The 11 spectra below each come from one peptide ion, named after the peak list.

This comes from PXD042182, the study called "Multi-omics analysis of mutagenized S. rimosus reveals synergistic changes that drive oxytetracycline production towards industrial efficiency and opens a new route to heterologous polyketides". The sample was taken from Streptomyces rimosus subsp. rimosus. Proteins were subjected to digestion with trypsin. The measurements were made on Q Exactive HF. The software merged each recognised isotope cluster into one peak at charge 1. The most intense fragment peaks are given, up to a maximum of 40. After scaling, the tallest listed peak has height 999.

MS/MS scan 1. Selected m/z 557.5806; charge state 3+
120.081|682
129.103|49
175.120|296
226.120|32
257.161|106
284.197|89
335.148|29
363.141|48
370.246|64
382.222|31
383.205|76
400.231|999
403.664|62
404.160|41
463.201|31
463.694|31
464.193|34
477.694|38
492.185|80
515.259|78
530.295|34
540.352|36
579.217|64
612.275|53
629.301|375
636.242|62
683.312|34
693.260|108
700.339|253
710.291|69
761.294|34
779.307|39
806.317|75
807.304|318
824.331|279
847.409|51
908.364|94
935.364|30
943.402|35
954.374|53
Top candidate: QGGHESGGNFANDPQR, fairly high, 90%
Matched peaks:
* 120.081 = imm F
* 175.120 = y1+
* 226.120 = internal PQ
* 363.141 = b4-NH3+
* 382.222 = y3-H2O+
* 383.205 = y3-NH3+
* 400.231 = y3+
* 403.664 = b9-H2O++
* 404.160 = b9-NH3++
* 477.694 = b10-NH3++
* 492.185 = b5-NH3+
* 515.259 = y4+
* 579.217 = b6-NH3+
* 612.275 = y5-NH3+
* 629.301 = y5+
* 636.242 = b7-NH3+
* 683.312 = y6-NH3+
* 693.260 = b8-NH3+
* 700.339 = y6+
* 710.291 = b8+
* 806.317 = b9-H2O+
* 807.304 = b9-NH3+
* 824.331 = b9+
* 847.409 = y7+
* 954.374 = b10-NH3+

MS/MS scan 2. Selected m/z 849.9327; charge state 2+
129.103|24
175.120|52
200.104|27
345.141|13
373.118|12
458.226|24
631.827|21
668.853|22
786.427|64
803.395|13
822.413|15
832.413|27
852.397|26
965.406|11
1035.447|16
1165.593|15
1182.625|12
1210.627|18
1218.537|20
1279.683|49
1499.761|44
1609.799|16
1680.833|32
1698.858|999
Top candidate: AQYGPPPGSAAEELRR, fairly high, 90%
Matched peaks:
* 175.120 = y1+
* 200.104 = b2+
* 631.827 = y12-NH3++
* 668.853 = y13++
* 1165.593 = y11-NH3+
* 1182.625 = y11+
* 1279.683 = y12+
* 1499.761 = y14+
* 1609.799 = y15-H2O+
* 1698.858 = p+

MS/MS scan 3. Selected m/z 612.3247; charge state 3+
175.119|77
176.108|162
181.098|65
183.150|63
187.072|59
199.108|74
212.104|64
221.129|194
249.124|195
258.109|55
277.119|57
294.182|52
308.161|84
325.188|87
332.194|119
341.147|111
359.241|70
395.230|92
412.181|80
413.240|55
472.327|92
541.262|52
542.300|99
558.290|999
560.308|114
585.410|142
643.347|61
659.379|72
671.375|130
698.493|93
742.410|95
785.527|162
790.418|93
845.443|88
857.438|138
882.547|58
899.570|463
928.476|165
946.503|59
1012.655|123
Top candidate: FTPTLTFVADALPENAK, high, 99%
Matched peaks:
* 181.098 = internal TP-H2O
* 187.072 = internal AD
* 199.108 = internal TP
* 221.129 = a2+
* 249.124 = b2+
* 258.109 = internal ADA
* 332.194 = y3+
* 341.147 = internal PEN
* 412.181 = internal PENA
* 413.240 = internal TPTL
* 541.262 = y5-NH3+
* 542.300 = b5-H2O+
* 558.290 = y5+
* 560.308 = b5+
* 643.347 = b6-H2O+
* 659.379 = internal PTLTFV
* 671.375 = y6+
* 742.410 = y7+
* 790.418 = b7-H2O+
* 857.438 = y8+
* 928.476 = y9+

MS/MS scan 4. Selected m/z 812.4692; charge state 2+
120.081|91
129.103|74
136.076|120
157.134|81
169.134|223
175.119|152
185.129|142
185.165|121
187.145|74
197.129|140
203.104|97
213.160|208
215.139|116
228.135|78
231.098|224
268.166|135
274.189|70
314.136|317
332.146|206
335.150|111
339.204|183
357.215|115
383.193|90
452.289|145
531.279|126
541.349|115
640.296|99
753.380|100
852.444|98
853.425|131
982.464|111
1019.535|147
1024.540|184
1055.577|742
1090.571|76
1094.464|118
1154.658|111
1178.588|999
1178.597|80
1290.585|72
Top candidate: AIATLVPEGVEGAIVGK, fairly high, 90%
Matched peaks:
* 129.103 = y1-H2O+
* 157.134 = a2+
* 185.129 = b2+
* 339.204 = b4-H2O+
* 357.215 = b4+
* 383.193 = internal VPEG
* 452.289 = b5-H2O+
* 1055.577 = y11+
* 1154.658 = y12+

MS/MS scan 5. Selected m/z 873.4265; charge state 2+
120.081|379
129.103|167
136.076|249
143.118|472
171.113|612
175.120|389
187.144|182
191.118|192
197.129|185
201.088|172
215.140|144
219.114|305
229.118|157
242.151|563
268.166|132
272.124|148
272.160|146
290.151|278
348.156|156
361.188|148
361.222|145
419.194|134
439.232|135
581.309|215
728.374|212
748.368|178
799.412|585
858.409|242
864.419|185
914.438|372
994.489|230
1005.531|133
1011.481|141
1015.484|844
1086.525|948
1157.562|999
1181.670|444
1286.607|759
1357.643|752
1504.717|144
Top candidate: AVAFAEAATDAFAAYTR, high, 99%
Matched peaks:
* 120.081 = imm F
* 136.076 = imm Y
* 143.118 = a2+
* 171.113 = b2+
* 175.120 = y1+
* 191.118 = internal AF-CO
* 201.088 = internal AE
* 219.114 = internal AF
* 242.151 = b3+
* 272.124 = internal AEA
* 290.151 = internal AFA
* 348.156 = internal FAE
* 361.188 = internal AFAA
* 419.194 = internal AFAE
* 439.232 = y3+
* 581.309 = y5+
* 728.374 = y6+
* 799.412 = y7+
* 864.419 = p-H2O++
* 914.438 = y8+
* 1015.484 = y9+
* 1086.525 = y10+
* 1157.562 = y11+
* 1286.607 = y12+
* 1357.643 = y13+
* 1504.717 = y14+

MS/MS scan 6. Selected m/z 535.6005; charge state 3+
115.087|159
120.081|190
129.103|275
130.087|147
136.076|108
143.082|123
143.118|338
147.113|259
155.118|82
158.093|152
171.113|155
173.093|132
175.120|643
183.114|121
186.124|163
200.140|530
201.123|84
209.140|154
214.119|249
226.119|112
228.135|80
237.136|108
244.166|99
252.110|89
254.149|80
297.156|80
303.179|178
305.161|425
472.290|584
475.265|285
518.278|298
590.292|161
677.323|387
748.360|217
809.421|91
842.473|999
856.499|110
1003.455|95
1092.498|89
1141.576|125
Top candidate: AAVTAVADGTASDAQTR, fairly high, 90%
Matched peaks:
* 115.087 = a2+
* 143.082 = b2+
* 158.093 = y1-NH3+
* 175.120 = y1+
* 475.265 = y4+
* 590.292 = y5+
* 677.323 = y6+
* 748.360 = y7+
* 1003.455 = y10-H2O+
* 1092.498 = y11+

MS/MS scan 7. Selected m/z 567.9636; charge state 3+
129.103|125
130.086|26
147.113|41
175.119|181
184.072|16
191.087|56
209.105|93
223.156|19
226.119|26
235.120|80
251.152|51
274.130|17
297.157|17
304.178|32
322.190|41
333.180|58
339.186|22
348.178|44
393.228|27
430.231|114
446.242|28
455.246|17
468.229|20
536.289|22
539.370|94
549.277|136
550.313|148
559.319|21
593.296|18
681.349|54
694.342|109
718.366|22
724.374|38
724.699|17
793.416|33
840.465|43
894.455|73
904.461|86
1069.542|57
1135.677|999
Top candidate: KDVQSHITVTSSSGQK, fairly high, 90%
Matched peaks:
* 129.103 = y1-H2O+
* 130.086 = y1-NH3+
* 147.113 = y1+
* 226.119 = b2-H2O+
* 348.178 = b6++
* 446.242 = b8-H2O++
* 455.246 = b8++
* 593.296 = y6+
* 694.342 = y7+
* 793.416 = y8+
* 894.455 = y9+

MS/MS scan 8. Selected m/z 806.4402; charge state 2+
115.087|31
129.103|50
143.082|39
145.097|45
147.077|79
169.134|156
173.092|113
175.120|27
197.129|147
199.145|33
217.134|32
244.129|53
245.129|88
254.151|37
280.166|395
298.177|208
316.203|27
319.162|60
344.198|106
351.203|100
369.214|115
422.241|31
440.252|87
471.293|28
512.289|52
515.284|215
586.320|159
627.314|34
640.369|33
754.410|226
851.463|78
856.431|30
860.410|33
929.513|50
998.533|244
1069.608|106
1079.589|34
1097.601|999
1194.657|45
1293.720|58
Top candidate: KLASADPAPFVPVTAAG, high, 99%
Matched peaks:
* 115.087 = internal AA-CO
* 143.082 = internal AA
* 145.097 = internal TA-CO
* 147.077 = y2+
* 169.134 = internal VP-CO
* 173.092 = internal TA
* 197.129 = internal VP
* 217.134 = internal PF-CO
* 244.129 = internal TAA
* 245.129 = internal PF
* 280.166 = internal PVT-H2O
* 298.177 = internal PVT
* 319.162 = y4+
* 344.198 = internal PFV
* 369.214 = internal PVTA
* 440.252 = internal PVTAA
* 471.293 = b5+
* 512.289 = internal PAPFV
* 515.284 = y6+
* 586.320 = b6+
* 754.410 = b8+
* 851.463 = b9+
* 929.513 = y10+
* 998.533 = b10+
* 1069.608 = a11+
* 1079.589 = b11-H2O+
* 1097.601 = b11+
* 1194.657 = b12+
* 1293.720 = b13+

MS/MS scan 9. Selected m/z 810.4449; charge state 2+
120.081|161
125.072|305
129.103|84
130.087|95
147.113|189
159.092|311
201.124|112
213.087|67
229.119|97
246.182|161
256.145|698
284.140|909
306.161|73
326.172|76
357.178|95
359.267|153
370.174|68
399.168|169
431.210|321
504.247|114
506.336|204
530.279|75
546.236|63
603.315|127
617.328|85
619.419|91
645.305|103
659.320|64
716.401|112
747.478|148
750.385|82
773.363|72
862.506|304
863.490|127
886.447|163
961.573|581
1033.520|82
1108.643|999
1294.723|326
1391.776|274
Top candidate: IDPWFVDQLFLVK, high, 99%
Matched peaks:
* 120.081 = imm F
* 129.103 = y1-H2O+
* 130.087 = y1-NH3+
* 147.113 = y1+
* 159.092 = imm W
* 201.124 = a2+
* 213.087 = internal DP
* 229.119 = b2+
* 246.182 = y2+
* 256.145 = internal PW-CO
* 284.140 = internal PW
* 326.172 = b3+
* 357.178 = internal DQL
* 359.267 = y3+
* 399.168 = internal DPW
* 431.210 = internal PWF
* 504.247 = internal DQLF
* 506.336 = y4+
* 530.279 = internal PWFV
* 546.236 = internal DPWF
* 619.419 = y5+
* 645.305 = internal PWFVD
* 659.320 = b5+
* 747.478 = y6+
* 773.363 = internal PWFVDQ
* 862.506 = y7+
* 961.573 = y8+
* 1108.643 = y9+
* 1294.723 = y10+
* 1391.776 = y11+

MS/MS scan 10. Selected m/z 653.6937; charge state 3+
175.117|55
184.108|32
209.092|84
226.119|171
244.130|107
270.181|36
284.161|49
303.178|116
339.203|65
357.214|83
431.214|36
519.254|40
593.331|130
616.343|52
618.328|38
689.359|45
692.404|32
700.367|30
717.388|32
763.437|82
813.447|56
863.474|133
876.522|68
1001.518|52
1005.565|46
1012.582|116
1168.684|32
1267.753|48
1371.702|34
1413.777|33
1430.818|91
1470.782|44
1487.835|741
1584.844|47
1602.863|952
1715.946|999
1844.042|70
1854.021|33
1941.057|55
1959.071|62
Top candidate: DKLDGYVRPLLAVSEQR, high, 99%
Matched peaks:
* 175.117 = y1+
* 226.119 = b2-H2O+
* 244.130 = b2+
* 303.178 = y2+
* 339.203 = b3-H2O+
* 357.214 = b3+
* 519.254 = y4+
* 618.328 = y5+
* 689.359 = y6+
* 1012.582 = y9+
* 1168.684 = y10+
* 1267.753 = y11+
* 1413.777 = y12-NH3+
* 1430.818 = y12+
* 1487.835 = y13+
* 1584.844 = y14-H2O+
* 1602.863 = y14+
* 1715.946 = y15+
* 1844.042 = y16+
* 1959.071 = p+

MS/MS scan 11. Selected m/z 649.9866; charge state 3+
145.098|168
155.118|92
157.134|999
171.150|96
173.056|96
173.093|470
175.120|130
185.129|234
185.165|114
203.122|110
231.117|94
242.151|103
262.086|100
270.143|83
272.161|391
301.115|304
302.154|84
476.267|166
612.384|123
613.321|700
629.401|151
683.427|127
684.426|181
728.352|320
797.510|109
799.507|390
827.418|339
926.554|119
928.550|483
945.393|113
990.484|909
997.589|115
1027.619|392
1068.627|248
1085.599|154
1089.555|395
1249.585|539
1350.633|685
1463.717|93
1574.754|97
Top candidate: AIGDQLTC[+57.0215]VYVDHGLMR, high, 99%
Matched peaks:
* 157.134 = a2+
* 173.056 = internal GD
* 175.120 = y1+
* 185.129 = b2+
* 242.151 = b3+
* 262.086 = internal TC[+57.0215]
* 301.115 = internal GDQ
* 302.154 = internal GLM
* 476.267 = y4+
* 613.321 = y5+
* 728.352 = y6+
* 827.418 = y7+
* 990.484 = y8+
* 1089.555 = y9+
* 1249.585 = y10+
* 1350.633 = y11+
* 1463.717 = y12+
* 1574.754 = y13-NH3+